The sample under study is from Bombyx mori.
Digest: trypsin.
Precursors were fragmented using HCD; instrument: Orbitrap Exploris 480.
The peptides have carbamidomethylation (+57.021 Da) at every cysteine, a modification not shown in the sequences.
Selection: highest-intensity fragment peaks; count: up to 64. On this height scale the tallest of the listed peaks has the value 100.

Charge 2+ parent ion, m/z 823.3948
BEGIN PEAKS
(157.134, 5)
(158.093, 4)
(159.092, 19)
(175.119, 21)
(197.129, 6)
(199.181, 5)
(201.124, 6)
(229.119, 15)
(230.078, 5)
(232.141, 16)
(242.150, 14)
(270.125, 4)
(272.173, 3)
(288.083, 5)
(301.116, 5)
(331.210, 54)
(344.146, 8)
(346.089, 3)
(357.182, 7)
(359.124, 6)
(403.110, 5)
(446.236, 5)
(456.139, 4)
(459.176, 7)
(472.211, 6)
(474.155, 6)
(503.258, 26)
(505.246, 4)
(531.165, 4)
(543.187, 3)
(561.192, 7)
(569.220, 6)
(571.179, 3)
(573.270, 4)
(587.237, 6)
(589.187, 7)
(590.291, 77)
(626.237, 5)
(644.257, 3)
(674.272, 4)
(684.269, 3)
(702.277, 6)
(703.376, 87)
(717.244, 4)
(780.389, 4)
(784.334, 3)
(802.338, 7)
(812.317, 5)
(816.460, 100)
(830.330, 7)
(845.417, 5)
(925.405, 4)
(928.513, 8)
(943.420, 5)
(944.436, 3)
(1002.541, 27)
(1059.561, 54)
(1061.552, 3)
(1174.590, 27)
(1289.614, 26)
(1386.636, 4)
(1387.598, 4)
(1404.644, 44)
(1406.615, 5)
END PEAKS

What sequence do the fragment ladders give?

Given a precursor m/z of 823.3948 and a charge of 2+, the neutral mass equals 1644.775 Da.

y series, read from the C-terminus, starting from water plus a proton (19.018):
y1 175.119: +156.101 = R
y2 232.141: +57.022 = G
y3 331.210: +99.069 = V
y4 446.236: +115.026 = D
y5 503.258: +57.022 = G
y6 590.291: +87.033 = S
y7 703.376: +113.085 = L/I
y8 816.460: +113.084 = L/I
y9 1002.541: +186.081 = W
y10 1059.561: +57.020 = G
y11 1174.590: +115.029 = D
y12 1289.614: +115.024 = D
y13 1404.644: +115.030 = D
From the last y ion up to MH+: 241.14 = tentatively L/I + Q, order unknown

The b series goes from the N-terminus, and its starting value is a proton (1.007):
b? 242.150: +241.143 = tentatively L/I + Q, order unknown
b? 587.237: +345.087 = an unread stretch
b? 644.257: +57.020 = G
b? 830.330: +186.073 = W
b? 943.420: +113.090 = L/I

Together the steps give (241.143 Da)DDDGWLLSGDVGR, with each open stretch written as its mass. Leu and Ile weigh the same, so both are written L.

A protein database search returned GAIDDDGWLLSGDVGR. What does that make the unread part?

241.143: GAI, 241.143 by calculation
Its calculated mass is 1644.774 Da, and the precursor gives 1644.775.

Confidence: very strong, 99%
Identified fragments: y1-NH3 at 158.093, imm. W at 159.092, y1 at 175.119, internal LS at 201.124, internal ID at 229.119, y2 at 232.141, b3 at 242.150, internal DDG at 288.083, y3 at 331.210, internal IDD at 344.146, internal DDD at 346.089, internal DDDG at 403.110, y4 at 446.236, internal IDDD at 459.176, y5 at 503.258, b6-H2O at 569.220, y6-NH3 at 573.270, b6 at 587.237, y6 at 590.291, b7 at 644.257, y7 at 703.376, a8 at 802.338, b8-H2O at 812.317, y8 at 816.460, b8 at 830.330, b9-H2O at 925.405, b9 at 943.420, y9 at 1002.541, y10 at 1059.561, y11 at 1174.590, y12 at 1289.614, y13-H2O at 1386.636, y13 at 1404.644